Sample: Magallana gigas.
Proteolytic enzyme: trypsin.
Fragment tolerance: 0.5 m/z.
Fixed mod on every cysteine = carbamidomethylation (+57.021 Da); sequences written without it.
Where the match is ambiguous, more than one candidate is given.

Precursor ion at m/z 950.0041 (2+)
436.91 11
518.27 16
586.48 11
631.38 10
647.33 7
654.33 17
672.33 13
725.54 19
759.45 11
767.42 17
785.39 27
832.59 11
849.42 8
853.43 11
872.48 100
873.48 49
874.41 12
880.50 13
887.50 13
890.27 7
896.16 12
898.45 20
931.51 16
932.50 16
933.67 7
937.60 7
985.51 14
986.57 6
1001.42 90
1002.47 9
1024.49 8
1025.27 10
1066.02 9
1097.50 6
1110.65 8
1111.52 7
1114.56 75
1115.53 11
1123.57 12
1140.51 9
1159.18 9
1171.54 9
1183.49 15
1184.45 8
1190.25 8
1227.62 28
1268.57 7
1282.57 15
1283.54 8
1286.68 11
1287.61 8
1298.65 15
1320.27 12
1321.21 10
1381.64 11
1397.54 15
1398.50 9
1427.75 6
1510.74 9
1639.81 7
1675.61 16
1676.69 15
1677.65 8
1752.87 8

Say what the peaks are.
518.27 [y4] | 631.38 [y5] | 654.33 [b7-H2O] | 672.33 [b7] | 759.45 [y6] | 767.42 [b8-H2O] | 785.39 [b8] | 880.50 [b9-H2O] | 887.50 [y7] | 898.45 [b9] | 1001.42 [y8] | 1002.47 [y8 M+1] | 1097.50 [y9-NH3] | 1114.56 [y9] | 1115.53 [y9 M+1] | 1123.57 [b11-NH3] | 1140.51 [b11] | 1227.62 [y10] | 1268.57 [b12] | 1298.65 [y11] | 1381.64 [b13] | 1427.75 [y12] | 1510.74 [b14] | 1639.81 [b15] | 1752.87 [b16]

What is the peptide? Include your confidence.
ITAADEAIINQQLEELK
Estimated confidence: 99%

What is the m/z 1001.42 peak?
The peak at m/z 1001.42 comes from y8, that is, the last 8 residues (NQQLEELK), charge 1+.

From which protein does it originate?
Uncharacterized protein (CGI_10028468, K1S2Y0), residues 239 to 255 (other genes whose proteins hold it: 1).

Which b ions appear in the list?
b7, b8, b9, b11, b12, b13, b14, b15 and b16.

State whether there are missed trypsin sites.
Missed cleavages: none.